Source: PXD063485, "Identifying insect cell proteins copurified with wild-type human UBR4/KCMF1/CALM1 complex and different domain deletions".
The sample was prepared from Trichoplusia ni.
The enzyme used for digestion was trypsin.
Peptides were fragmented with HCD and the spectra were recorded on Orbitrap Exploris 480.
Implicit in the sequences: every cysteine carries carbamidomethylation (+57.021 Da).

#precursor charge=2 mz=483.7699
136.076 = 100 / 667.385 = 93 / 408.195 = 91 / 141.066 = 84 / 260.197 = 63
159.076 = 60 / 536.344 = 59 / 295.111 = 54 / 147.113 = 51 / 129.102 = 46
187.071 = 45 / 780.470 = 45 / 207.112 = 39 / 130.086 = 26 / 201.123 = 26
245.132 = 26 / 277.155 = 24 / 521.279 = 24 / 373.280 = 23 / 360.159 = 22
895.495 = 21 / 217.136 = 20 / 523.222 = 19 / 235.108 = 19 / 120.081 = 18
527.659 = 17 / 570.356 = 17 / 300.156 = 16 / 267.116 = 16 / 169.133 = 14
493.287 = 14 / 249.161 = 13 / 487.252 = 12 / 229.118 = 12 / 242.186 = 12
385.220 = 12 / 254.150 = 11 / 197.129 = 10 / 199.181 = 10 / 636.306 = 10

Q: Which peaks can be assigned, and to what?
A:
129.102 → y1-H2O
130.086 → y1-NH3
136.076 → imm Y
147.113 → y1
159.076 → a2
187.071 → b2
201.123 → DI-CO internal
217.136 → IM-CO internal
229.118 → DI internal
242.186 → y2-H2O
245.132 → IM internal
249.161 → YI-CO internal
260.197 → y2
267.116 → MY-CO internal
277.155 → YI internal
295.111 → MY internal
300.156 → b3
360.159 → DIM internal
373.280 → y3
408.195 → IMY internal
521.279 → IMYI internal
523.222 → DIMY internal
536.344 → y4
667.385 → y5
780.470 → y6
895.495 → y7

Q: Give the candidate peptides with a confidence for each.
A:
1. ADIMYIIK: 0.99

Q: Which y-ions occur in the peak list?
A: y1, y2, y3, y4, y5, y6 and y7.